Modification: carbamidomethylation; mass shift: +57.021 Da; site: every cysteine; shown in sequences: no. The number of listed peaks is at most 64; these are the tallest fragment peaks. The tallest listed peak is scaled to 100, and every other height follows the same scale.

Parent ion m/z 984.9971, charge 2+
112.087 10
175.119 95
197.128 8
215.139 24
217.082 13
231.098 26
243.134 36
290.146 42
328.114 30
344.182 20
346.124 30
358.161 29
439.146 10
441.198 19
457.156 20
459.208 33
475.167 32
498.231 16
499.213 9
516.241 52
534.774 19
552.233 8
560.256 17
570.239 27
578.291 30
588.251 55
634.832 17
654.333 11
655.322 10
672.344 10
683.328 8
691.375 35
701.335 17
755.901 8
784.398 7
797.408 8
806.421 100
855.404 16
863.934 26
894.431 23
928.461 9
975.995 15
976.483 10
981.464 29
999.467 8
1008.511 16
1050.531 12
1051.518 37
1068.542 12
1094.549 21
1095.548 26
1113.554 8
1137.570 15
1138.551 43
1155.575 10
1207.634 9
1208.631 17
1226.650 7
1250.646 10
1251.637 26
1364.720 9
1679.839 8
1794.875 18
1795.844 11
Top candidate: IEDTEIISPVAERPEDR
Probability correct: 0.99
PTMs: none
Chemical formula: C83H137N23O32
Calculated monoisotopic mass: 1967.9800 Da
Precursor error: -0.2 ppm
Cleavages seen: 12 of 16
Residues the ladder does not order: P9-E12, P14-E15
Matched peaks: 175.119 [y(1)], 290.146 [y(2)], 516.241 [y(4)], 672.344 [y(5)], 1068.542 [y(9)], 534.774 [y(9)^2+], 1155.575 [y(10)], 578.291 [y(10)^2+], 634.832 [y(11)^2+], 691.375 [y(12)^2+], 755.901 [y(13)^2+], 806.421 [y(14)^2+], 863.934 [y(15)^2+], 928.461 [y(16)^2+], 243.134 [b(2)], 358.161 [b(3)], 459.208 [b(4)], 588.251 [b(5)], 701.335 [b(6)], 1679.839 [b(15)], 1794.875 [b(16)], 498.231 [y(4)-18], 499.213 [y(4)-17], 654.333 [y(5)-18], 655.322 [y(5)-17], 855.404 [y(7)-17], 1050.531 [y(9)-18], 1051.518 [y(9)-17], 1137.570 [y(10)-18], 1138.551 [y(10)-17], 1250.646 [y(11)-18], 1251.637 [y(11)-17], 1364.720 [y(12)-17], 797.408 [y(14)-18^2+], 441.198 [b(4)-18], 570.239 [b(5)-18], 683.328 [b(6)-18], 215.139 [a(2)], 560.256 [a(5)], 975.995 [prec-18^2+], 976.483 [prec-17^2+], 197.128 [PV internal], 217.082 [DT internal], 231.098 [TE internal], 328.114 [EDT-18 internal], 344.182 [TEI internal], 346.124 [EDT internal], 475.167 [EDTE internal], 112.087 [immonium R-17]

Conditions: Conditions of this sample: run type: standard. Frag. method: HCD. No biological sample was used; the peptides were synthesised.